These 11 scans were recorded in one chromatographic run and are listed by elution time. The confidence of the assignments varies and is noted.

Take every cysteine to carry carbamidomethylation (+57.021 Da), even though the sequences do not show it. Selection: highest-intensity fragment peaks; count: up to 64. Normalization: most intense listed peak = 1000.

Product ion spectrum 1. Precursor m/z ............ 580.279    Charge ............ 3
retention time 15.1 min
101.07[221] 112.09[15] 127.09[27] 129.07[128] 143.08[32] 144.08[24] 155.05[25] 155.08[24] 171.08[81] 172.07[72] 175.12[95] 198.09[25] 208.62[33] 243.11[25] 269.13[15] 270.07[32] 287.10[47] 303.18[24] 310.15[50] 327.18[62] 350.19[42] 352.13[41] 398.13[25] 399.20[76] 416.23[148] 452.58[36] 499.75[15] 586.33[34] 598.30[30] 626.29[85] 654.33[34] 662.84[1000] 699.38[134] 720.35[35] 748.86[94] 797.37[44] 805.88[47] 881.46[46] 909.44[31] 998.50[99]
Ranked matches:
1) GANGDP[+15.9949]GRP[+15.9949]GEP[+15.9949]GLP[+15.9949]GAR	70%
Ions assigned:
101.07[221][a2+] 112.09[15][imm. R-NH3] 127.09[27][?] 129.07[128][b2+] 143.08[32][int P[+15.9949]G-CO] 144.08[24][int NG-CO] 155.05[25][?] 155.08[24][?] 171.08[81][int P[+15.9949]G] 172.07[72][int NG] 175.12[95][y1+] 198.09[25][?] 208.62[33][y4++] 243.11[25][b3+] 269.13[15][?] 270.07[32][?] 287.10[47][int NGD] 303.18[24][y3+] 310.15[50][?] 327.18[62][int P[+15.9949]GR] 350.19[42][y7++] 352.13[41][?] 398.13[25][b5-NH3+] 399.20[76][y4-NH3+] 416.23[148][y4+] 452.58[36][?] 499.75[15][y10++] 586.33[34][y6+] 598.30[30][?] 626.29[85][int P[+15.9949]GRP[+15.9949]GE] 654.33[34][y13-NH3++] 662.84[1000][y13++] 699.38[134][y7+] 720.35[35][y14++] 748.86[94][y15++] 797.37[44][y16-NH3++] 805.88[47][y16++] 881.46[46][?] 909.44[31][?] 998.50[99][y10+]

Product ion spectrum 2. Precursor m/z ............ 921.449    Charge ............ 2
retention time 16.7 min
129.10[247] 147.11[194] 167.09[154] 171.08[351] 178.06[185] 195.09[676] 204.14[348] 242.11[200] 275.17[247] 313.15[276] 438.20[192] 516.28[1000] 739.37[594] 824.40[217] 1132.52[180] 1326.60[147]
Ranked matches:
1) GHP[+15.9949]GPP[+15.9949]GPP[+15.9949]GEQGLP[+15.9949]GAAGK	30%
Ions assigned:
129.10[247][y1-H2O+] 147.11[194][y1+] 167.09[154][a2+] 171.08[351][int P[+15.9949]G] 178.06[185][?] 195.09[676][b2+] 204.14[348][y2+] 242.11[200][int P[+15.9949]GA] 275.17[247][y3+] 313.15[276][int P[+15.9949]GAA] 438.20[192][int P[+15.9949]GPP[+15.9949]G] 516.28[1000][y6+] 739.37[594][y16++] 824.40[217][y18++] 1132.52[180][?] 1326.60[147][b14+]

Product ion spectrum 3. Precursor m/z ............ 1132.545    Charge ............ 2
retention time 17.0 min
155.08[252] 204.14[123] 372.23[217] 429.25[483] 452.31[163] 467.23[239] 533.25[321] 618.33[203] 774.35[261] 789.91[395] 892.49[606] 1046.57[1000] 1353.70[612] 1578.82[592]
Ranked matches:
1) GENGSP[+15.9949]GAPGAP[+15.9949]GHPGPP[+15.9949]GPVGPAGK	35%
Ions assigned:
155.08[252][int PG] 204.14[123][y2+] 372.23[217][y4+] 429.25[483][y5+] 452.31[163][?] 467.23[239][int P[+15.9949]GAPGA] 533.25[321][int PGAP[+15.9949]GH] 618.33[203][?] 774.35[261][?] 789.91[395][y18++] 892.49[606][y10+] 1046.57[1000][y12+] 1353.70[612][y15+] 1578.82[592][y18+]

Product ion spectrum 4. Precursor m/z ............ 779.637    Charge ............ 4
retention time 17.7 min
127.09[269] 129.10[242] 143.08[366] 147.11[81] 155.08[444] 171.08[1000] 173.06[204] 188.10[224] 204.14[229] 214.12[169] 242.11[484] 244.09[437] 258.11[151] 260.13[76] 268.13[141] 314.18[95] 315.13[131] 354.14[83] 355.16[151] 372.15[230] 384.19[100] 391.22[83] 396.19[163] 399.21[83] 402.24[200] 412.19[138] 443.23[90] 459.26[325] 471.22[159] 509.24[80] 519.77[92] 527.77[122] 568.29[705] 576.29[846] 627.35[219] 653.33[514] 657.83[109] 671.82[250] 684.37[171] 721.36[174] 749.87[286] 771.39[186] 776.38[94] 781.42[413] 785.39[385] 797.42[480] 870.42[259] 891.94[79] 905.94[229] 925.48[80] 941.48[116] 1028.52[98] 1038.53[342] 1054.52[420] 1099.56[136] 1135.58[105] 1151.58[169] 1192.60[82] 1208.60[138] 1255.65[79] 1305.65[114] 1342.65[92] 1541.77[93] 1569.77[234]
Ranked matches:
1) DGAAGVKGDRGETGAVGAP[+15.9949]GAPGPP[+15.9949]GSP[+15.9949]GPAGPTGK	50%
2) DGAAGVKGDRGETGAVGAP[+15.9949]GAP[+15.9949]GPP[+15.9949]GSPGPAGPTGK	10%
3) DGAAGVKGDRGETGAVGAP[+15.9949]GAP[+15.9949]GPPGSP[+15.9949]GPAGPTGK	10%
These differ only in where the modification sits.
Ions assigned (top candidate):
127.09[269][int PG-CO] 129.10[242][y1-H2O+] 143.08[366][int AA] 147.11[81][y1+] 155.08[444][int PG] 171.08[1000][int P[+15.9949]G] 173.06[204][b2+] 188.10[224][?] 204.14[229][y2+] 214.12[169][?] 242.11[484][int GAP[+15.9949]] 244.09[437][b3+] 258.11[151][int P[+15.9949]GS] 260.13[76][?] 268.13[141][int GPP[+15.9949]] 314.18[95][y7++] 315.13[131][b4+] 354.14[83][b5-H2O+] 355.16[151][int PP[+15.9949]GS] 372.15[230][b5+] 384.19[100][?] 391.22[83][?] 396.19[163][int P[+15.9949]GAPG] 399.21[83][y9++] 402.24[200][y4+] 412.19[138][?] 443.23[90][a6+] 459.26[325][y5+] 471.22[159][b6+] 509.24[80][int PGPP[+15.9949]GS] 519.77[92][?] 527.77[122][y12++] 568.29[705][?] 576.29[846][y13++] 627.35[219][y7+] 653.33[514][y15++] 657.83[109][?] 671.82[250][b15++] 684.37[171][y8+] 721.36[174][b16++] 749.87[286][b17++] 771.39[186][?] 776.38[94][b18-H2O++] 781.42[413][?] 785.39[385][b18++] 797.42[480][y9+] 870.42[259][b20++] 891.94[79][?] 905.94[229][b21++] 925.48[80][?] 941.48[116][y11+] 1028.52[98][?] 1038.53[342][?] 1054.52[420][y12+] 1099.56[136][?] 1135.58[105][?] 1151.58[169][y13+] 1192.60[82][?] 1208.60[138][y14+] 1255.65[79][?] 1305.65[114][y15+] 1342.65[92][b15+] 1541.77[93][a18+] 1569.77[234][b18+]

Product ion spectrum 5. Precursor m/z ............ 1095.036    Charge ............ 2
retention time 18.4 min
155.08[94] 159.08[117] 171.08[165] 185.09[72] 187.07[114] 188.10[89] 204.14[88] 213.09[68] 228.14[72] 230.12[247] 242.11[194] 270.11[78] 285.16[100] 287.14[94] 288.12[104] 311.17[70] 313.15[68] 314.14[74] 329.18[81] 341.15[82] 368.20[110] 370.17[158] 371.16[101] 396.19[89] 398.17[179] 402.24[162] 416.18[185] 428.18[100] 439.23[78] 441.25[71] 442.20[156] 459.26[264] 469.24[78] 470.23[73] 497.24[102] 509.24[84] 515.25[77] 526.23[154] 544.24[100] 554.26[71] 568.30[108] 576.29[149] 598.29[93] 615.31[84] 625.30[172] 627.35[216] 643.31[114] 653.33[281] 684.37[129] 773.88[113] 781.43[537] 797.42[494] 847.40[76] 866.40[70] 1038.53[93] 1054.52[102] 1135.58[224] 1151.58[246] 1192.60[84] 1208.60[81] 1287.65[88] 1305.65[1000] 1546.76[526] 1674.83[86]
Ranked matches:
1) GETGAVGAP[+15.9949]GAPGPP[+15.9949]GSP[+15.9949]GPAGPTGK	25%
2) GETGAVGAP[+15.9949]GAP[+15.9949]GPP[+15.9949]GSPGPAGPTGK	20%
3) GETGAVGAP[+15.9949]GAP[+15.9949]GPPGSP[+15.9949]GPAGPTGK	20%
These differ only in where the modification sits.
Ions assigned (top candidate):
155.08[94][int PG] 159.08[117][a2+] 171.08[165][int P[+15.9949]G] 185.09[72][int AP[+15.9949]] 187.07[114][b2+] 188.10[89][?] 204.14[88][y2+] 213.09[68][?] 228.14[72][int GAV] 230.12[247][int TGA] 242.11[194][int GAP[+15.9949]] 270.11[78][b3-H2O+] 285.16[100][int GAVG] 287.14[94][?] 288.12[104][b3+] 311.17[70][?] 313.15[68][int AP[+15.9949]GA] 314.14[74][?] 329.18[81][int TGAV] 341.15[82][?] 368.20[110][?] 370.17[158][?] 371.16[101][int P[+15.9949]GSP[+15.9949]] 396.19[89][int P[+15.9949]GAPG] 398.17[179][b5-H2O+] 402.24[162][y4+] 416.18[185][b5+] 428.18[100][int P[+15.9949]GSP[+15.9949]G] 439.23[78][?] 441.25[71][y5-H2O+] 442.20[156][?] 459.26[264][y5+] 469.24[78][?] 470.23[73][?] 497.24[102][b6-H2O+] 509.24[84][int PGPP[+15.9949]GS] 515.25[77][b6+] 526.23[154][?] 544.24[100][?] 554.26[71][b7-H2O+] 568.30[108][?] 576.29[149][y13++] 598.29[93][?] 615.31[84][a8+] 625.30[172][b8-H2O+] 627.35[216][y7+] 643.31[114][b8+] 653.33[281][y15++] 684.37[129][y8+] 773.88[113][y18++] 781.43[537][?] 797.42[494][y9+] 847.40[76][?] 866.40[70][b11-H2O+] 1038.53[93][?] 1054.52[102][y12+] 1135.58[224][?] 1151.58[246][y13+] 1192.60[84][?] 1208.60[81][y14+] 1287.65[88][y15-H2O+] 1305.65[1000][y15+] 1546.76[526][y18+] 1674.83[86][y20+]

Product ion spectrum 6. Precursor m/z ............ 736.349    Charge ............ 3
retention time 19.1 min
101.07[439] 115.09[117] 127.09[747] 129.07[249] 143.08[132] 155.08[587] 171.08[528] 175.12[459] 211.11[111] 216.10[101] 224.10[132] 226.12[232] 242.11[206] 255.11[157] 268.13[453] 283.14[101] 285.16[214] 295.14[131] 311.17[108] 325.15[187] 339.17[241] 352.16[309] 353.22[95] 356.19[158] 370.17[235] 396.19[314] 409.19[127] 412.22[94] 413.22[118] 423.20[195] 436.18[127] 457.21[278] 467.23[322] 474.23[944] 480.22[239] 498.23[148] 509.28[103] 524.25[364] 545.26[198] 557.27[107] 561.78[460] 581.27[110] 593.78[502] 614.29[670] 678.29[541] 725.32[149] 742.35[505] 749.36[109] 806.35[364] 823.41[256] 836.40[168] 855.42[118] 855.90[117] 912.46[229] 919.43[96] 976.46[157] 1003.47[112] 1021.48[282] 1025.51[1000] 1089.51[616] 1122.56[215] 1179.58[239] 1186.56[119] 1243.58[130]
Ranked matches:
1) GASGPAGPP[+15.9949]GAQGPP[+15.9949]GLQGM[+15.9949]P[+15.9949]GER	70%
Ions assigned:
101.07[439][a2+] 115.09[117][?] 127.09[747][int GP-CO] 129.07[249][b2+] 143.08[132][int P[+15.9949]G-CO] 155.08[587][int GP] 171.08[528][int P[+15.9949]G] 175.12[459][y1+] 211.11[111][int PP[+15.9949]] 216.10[101][b3+] 224.10[132][int SGP-H2O] 226.12[232][int GPA] 242.11[206][int SGP] 255.11[157][b4-H2O+] 268.13[453][int GPP[+15.9949]] 283.14[101][int QGP] 285.16[214][?] 295.14[131][?] 311.17[108][?] 325.15[187][int GPP[+15.9949]G] 339.17[241][int AGPP[+15.9949]] 352.16[309][b5-H2O+] 353.22[95][?] 356.19[158][int GLQG] 370.17[235][b5+] 396.19[314][int QGPP[+15.9949]] 409.19[127][?] 412.22[94][int P[+15.9949]GLQ] 413.22[118][?] 423.20[195][b6-H2O+] 436.18[127][?] 457.21[278][y4-NH3+] 467.23[322][int PP[+15.9949]GAQ] 474.23[944][y4+] 480.22[239][b7-H2O+] 498.23[148][b7+] 509.28[103][int PP[+15.9949]GLQ] 524.25[364][int PP[+15.9949]GAQG] 545.26[198][y10++] 557.27[107][y5-CH4SO+] 561.78[460][y11-CH4SO++] 581.27[110][?] 593.78[502][y11++] 614.29[670][y6-CH4SO+] 678.29[541][y6+] 725.32[149][?] 742.35[505][y7-CH4SO+] 749.36[109][?] 806.35[364][y7+] 823.41[256][?] 836.40[168][b11+] 855.42[118][?] 855.90[117][?] 912.46[229][y9-CH4SO+] 919.43[96][y8+] 976.46[157][y9+] 1003.47[112][b13-H2O+] 1021.48[282][b13+] 1025.51[1000][y10-CH4SO+] 1089.51[616][y10+] 1122.56[215][y11-CH4SO+] 1179.58[239][y12-CH4SO+] 1186.56[119][y11+] 1243.58[130][y12+]

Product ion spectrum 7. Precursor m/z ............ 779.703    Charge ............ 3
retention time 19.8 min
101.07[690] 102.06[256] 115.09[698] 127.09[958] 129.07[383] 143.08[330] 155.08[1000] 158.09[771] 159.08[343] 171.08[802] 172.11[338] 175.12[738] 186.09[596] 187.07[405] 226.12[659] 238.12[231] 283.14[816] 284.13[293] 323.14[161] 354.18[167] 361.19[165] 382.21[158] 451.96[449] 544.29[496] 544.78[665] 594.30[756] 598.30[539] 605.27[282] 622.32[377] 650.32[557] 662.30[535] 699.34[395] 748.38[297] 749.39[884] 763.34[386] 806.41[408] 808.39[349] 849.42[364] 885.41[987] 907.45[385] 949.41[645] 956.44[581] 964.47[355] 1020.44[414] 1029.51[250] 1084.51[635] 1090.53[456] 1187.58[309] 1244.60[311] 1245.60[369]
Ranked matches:
1) TGPP[+15.9949]GP[+15.9949]P[+15.9949]GVVGPQGAAGETGP[+15.9949]MGER	35%
2) TGPP[+15.9949]GP[+15.9949]P[+15.9949]GVVGPQGAAGETGPM[+15.9949]GER	30%
3) TGP[+15.9949]P[+15.9949]GPP[+15.9949]GVVGPQGAAGETGP[+15.9949]MGER	5%
These differ only in where the modification sits.
Ions assigned (top candidate):
101.07[690][imm. Q] 102.06[256][imm. E] 115.09[698][?] 127.09[958][?] 129.07[383][?] 143.08[330][?] 155.08[1000][?] 158.09[771][y1-NH3+] 159.08[343][b2+] 171.08[802][?] 172.11[338][?] 175.12[738][y1+] 186.09[596][?] 187.07[405][?] 226.12[659][?] 238.12[231][b3-H2O+] 283.14[816][int GPQ] 284.13[293][int P[+15.9949]GP[+15.9949]] 323.14[161][y6-NH3++] 354.18[167][int PQGA] 361.19[165][y3+] 382.21[158][int VGPQ] 451.96[449][?] 544.29[496][?] 544.78[665][?] 594.30[756][?] 598.30[539][?] 605.27[282][y5+] 622.32[377][?] 650.32[557][?] 662.30[535][y6+] 699.34[395][?] 748.38[297][?] 749.39[884][?] 763.34[386][y7+] 806.41[408][?] 808.39[349][b9+] 849.42[364][?] 885.41[987][?] 907.45[385][b10+] 949.41[645][y9+] 956.44[581][y20++] 964.47[355][b11+] 1020.44[414][y10+] 1029.51[250][?] 1084.51[635][?] 1090.53[456][?] 1187.58[309][?] 1244.60[311][?] 1245.60[369][?]

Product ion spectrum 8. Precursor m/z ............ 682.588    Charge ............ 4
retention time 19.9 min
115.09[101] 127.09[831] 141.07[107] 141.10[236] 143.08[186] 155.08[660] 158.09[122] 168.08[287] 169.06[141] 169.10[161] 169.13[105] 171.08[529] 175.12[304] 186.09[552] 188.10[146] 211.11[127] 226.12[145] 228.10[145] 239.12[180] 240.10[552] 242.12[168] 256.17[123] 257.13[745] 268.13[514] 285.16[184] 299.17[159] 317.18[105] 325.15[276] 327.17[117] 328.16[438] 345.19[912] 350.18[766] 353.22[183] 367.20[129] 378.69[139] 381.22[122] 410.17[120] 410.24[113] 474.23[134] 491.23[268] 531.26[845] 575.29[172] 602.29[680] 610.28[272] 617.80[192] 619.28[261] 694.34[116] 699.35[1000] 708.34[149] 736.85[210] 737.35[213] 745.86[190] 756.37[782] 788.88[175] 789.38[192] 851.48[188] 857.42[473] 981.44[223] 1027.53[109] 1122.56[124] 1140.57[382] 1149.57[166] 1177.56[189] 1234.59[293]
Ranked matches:
1) QGAP[+15.9949]GASGDRGPP[+15.9949]GPVGPP[+15.9949]GLTGPAGEP[+15.9949]GR	35%
Ions assigned:
115.09[101][?] 127.09[831][int GP-CO] 141.07[107][?] 141.10[236][int PA-CO] 143.08[186][int P[+15.9949]G-CO] 155.08[660][int GP] 158.09[122][a2+] 168.08[287][b2-H2O+] 169.06[141][b2-NH3+] 169.10[161][int PA] 169.13[105][?] 171.08[529][int P[+15.9949]G] 175.12[304][y1+] 186.09[552][b2+] 188.10[146][?] 211.11[127][int PP[+15.9949]] 226.12[145][int GPA] 228.10[145][?] 239.12[180][b3-H2O+] 240.10[552][b3-NH3+] 242.12[168][int GAP[+15.9949]] 256.17[123][?] 257.13[745][b3+] 268.13[514][int GPP[+15.9949]] 285.16[184][?] 299.17[159][?] 317.18[105][?] 325.15[276][int GPP[+15.9949]G] 327.17[117][int TGPA] 328.16[438][y3-NH3+] 345.19[912][y3+] 350.18[766][y7++] 353.22[183][?] 367.20[129][int P[+15.9949]GPV] 378.69[139][y8++] 381.22[122][int PP[+15.9949]GL] 410.17[120][b5-NH3+] 410.24[113][?] 474.23[134][y4+] 491.23[268][?] 531.26[845][y5+] 575.29[172][?] 602.29[680][y6+] 610.28[272][b14-H2O++] 617.80[192][?] 619.28[261][?] 694.34[116][?] 699.35[1000][y7+] 708.34[149][b16-H2O++] 736.85[210][b17-H2O++] 737.35[213][b17-H2O++ 13C] 745.86[190][b17++] 756.37[782][y8+] 788.88[175][?] 789.38[192][?] 851.48[188][?] 857.42[473][y9+] 981.44[223][?] 1027.53[109][y11+] 1122.56[124][y12-H2O+] 1140.57[382][y12+] 1149.57[166][?] 1177.56[189][?] 1234.59[293][?]

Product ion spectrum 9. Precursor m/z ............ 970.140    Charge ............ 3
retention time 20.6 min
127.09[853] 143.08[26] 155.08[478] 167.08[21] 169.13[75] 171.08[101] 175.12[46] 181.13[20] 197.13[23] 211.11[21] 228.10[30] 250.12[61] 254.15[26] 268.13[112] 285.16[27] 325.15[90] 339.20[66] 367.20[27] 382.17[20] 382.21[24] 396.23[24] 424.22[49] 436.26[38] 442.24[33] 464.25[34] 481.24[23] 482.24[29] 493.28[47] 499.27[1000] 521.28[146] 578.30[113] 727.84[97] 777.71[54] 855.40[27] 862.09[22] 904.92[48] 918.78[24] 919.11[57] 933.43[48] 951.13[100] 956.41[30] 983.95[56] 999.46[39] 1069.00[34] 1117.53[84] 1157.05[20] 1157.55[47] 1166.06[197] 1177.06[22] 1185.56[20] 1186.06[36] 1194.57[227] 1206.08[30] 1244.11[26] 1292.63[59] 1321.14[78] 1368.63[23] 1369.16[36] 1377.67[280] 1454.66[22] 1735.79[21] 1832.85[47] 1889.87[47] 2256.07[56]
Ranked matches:
1) GPP[+15.9949]GPVGPPGLTGPAGEP[+15.9949]GREGSP[+15.9949]GADGPP[+15.9949]GR	70%
Ions assigned:
127.09[853][a2+] 143.08[26][int P[+15.9949]G-CO] 155.08[478][b2+] 167.08[21][?] 169.13[75][int PV-CO] 171.08[101][int P[+15.9949]G] 175.12[46][y1+] 181.13[20][?] 197.13[23][int PV] 211.11[21][int PP[+15.9949]] 228.10[30][?] 250.12[61][b3-H2O+] 254.15[26][int GPV] 268.13[112][b3+] 285.16[27][?] 325.15[90][b4+] 339.20[66][?] 367.20[27][int P[+15.9949]GPV] 382.17[20][?] 382.21[24][?] 396.23[24][?] 424.22[49][int P[+15.9949]GPVG] 436.26[38][?] 442.24[33][y4+] 464.25[34][int PP[+15.9949]GPV] 481.24[23][?] 482.24[29][y5-NH3+] 493.28[47][a6+] 499.27[1000][y5+] 521.28[146][b6+] 578.30[113][b7+] 727.84[97][y15++] 777.71[54][?] 855.40[27][y9+] 862.09[22][?] 904.92[48][y19++] 918.78[24][y30+++] 919.11[57][y30+++ 13C] 933.43[48][y20++] 951.13[100][y31+++] 956.41[30][?] 983.95[56][y21++] 999.46[39][y11+] 1069.00[34][y23++] 1117.53[84][y24++] 1157.05[20][y25-H2O++] 1157.55[47][y25-NH3++] 1166.06[197][y25++] 1177.06[22][?] 1185.56[20][y26-H2O++] 1186.06[36][y26-NH3++] 1194.57[227][y26++] 1206.08[30][?] 1244.11[26][y27++] 1292.63[59][y28++] 1321.14[78][y29++] 1368.63[23][?] 1369.16[36][y30-NH3++] 1377.67[280][y30++] 1454.66[22][y15+] 1735.79[21][?] 1832.85[47][?] 1889.87[47][?] 2256.07[56][?]

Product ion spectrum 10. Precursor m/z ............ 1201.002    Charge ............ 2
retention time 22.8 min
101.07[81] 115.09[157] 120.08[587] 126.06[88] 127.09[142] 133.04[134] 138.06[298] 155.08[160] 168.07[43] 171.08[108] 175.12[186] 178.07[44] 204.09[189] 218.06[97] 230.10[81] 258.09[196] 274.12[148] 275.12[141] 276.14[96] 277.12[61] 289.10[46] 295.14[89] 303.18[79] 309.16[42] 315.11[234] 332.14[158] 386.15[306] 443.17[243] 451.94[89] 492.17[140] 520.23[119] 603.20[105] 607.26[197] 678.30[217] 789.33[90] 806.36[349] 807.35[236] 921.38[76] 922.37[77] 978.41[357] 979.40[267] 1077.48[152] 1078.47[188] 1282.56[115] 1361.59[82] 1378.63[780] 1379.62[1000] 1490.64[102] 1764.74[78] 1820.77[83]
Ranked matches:
1) GSFQCGPCQ[+0.9840]PGFVGDQASGCQR	40%
2) GSFQCGPCQPGFVGDQ[+0.9840]ASGCQR	15%
3) GSFQ[+0.9840]CGPCQPGFVGDQASGCQR	5%
These differ only in where the modification sits.
Ions assigned (top candidate):
101.07[81][imm. Q] 115.09[157][?] 120.08[587][imm. F] 126.06[88][?] 127.09[142][?] 133.04[134][imm. C(cam)] 138.06[298][?] 155.08[160][?] 168.07[43][?] 171.08[108][?] 175.12[186][y1+] 178.07[44][?] 204.09[189][?] 218.06[97][?] 230.10[81][?] 258.09[196][?] 274.12[148][b3-H2O+] 275.12[141][?] 276.14[96][?] 277.12[61][?] 289.10[46][?] 295.14[89][?] 303.18[79][y2+] 309.16[42][?] 315.11[234][int CGP] 332.14[158][?] 386.15[306][?] 443.17[243][int QCGP] 451.94[89][?] 492.17[140][?] 520.23[119][y4+] 603.20[105][?] 607.26[197][y5+] 678.30[217][y6+] 789.33[90][y7-NH3+] 806.36[349][y7+] 807.35[236][?] 921.38[76][y8+] 922.37[77][?] 978.41[357][y9+] 979.40[267][?] 1077.48[152][y10+] 1078.47[188][?] 1282.56[115][?] 1361.59[82][y13-NH3+] 1378.63[780][y13+] 1379.62[1000][y13+ 13C] 1490.64[102][y14-NH3+] 1764.74[78][y16+] 1820.77[83][?]

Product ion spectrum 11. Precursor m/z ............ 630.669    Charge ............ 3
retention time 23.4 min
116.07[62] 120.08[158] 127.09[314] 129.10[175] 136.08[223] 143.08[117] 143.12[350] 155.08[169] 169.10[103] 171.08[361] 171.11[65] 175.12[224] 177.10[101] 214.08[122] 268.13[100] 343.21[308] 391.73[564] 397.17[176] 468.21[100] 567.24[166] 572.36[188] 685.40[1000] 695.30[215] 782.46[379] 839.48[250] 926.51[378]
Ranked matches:
1) GLP[+15.9949]GPP[+15.9949]GEAGVSGPP[+15.9949]GGIGLR	35%
Ions assigned:
116.07[62][?] 120.08[158][?] 127.09[314][int GP-CO] 129.10[175][?] 136.08[223][?] 143.08[117][int P[+15.9949]G-CO] 143.12[350][a2+] 155.08[169][int GP] 169.10[103][?] 171.08[361][int P[+15.9949]G] 171.11[65][b2+] 175.12[224][y1+] 177.10[101][?] 214.08[122][?] 268.13[100][int P[+15.9949]GP] 343.21[308][y7++] 391.73[564][y8++] 397.17[176][int PP[+15.9949]GE] 468.21[100][int PP[+15.9949]GEA] 567.24[166][int P[+15.9949]GPP[+15.9949]GE] 572.36[188][y6+] 685.40[1000][y7+] 695.30[215][?] 782.46[379][y8+] 839.48[250][y9+] 926.51[378][y10+]

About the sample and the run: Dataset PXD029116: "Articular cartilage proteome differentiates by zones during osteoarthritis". Derived from Homo sapiens. Experimental condition: material: articular cartilage; extract: middle zone. Proteolysis was carried out with trypsin. Instrument = Q Exactive.